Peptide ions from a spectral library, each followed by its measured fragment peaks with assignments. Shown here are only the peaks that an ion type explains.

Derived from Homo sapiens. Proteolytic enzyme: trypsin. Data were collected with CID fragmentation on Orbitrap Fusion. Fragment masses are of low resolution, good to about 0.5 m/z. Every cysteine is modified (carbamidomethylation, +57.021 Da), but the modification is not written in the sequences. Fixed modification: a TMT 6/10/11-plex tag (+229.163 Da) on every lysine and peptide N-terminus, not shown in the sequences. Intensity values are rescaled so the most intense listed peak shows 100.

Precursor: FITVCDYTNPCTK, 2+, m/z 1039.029
376.33 37 y1
490.35 30 b2
591.35 37 b3
690.41 34 b4
734.32 100 y4
735.44 57 y4 M+1
848.23 29 y5
949.23 28 y6
965.26 64 b6
1112.26 61 y7
1343.44 37 b9
1387.56 30 y9
1684.87 30 b12-NH3
1701.88 29 b12
Confidence: 99%

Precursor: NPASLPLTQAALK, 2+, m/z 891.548
344.17 16 b1
376.30 16 y1
512.30 10 b3
560.42 11 y3
599.33 22 b4
631.40 11 y4
712.34 31 b5
1070.52 100 y8
1438.83 30 y12
Confidence: 99%

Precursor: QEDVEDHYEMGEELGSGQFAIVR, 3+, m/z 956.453
790.33 12 y7
846.45 30 b12^2
877.23 14 y8
911.26 100 b13^2
934.27 42 y9
945.09 25 b6
995.91 12 b15^2
1047.24 17 y10
1227.19 38 b8-H2O
1362.58 11 y13
Confidence: 99%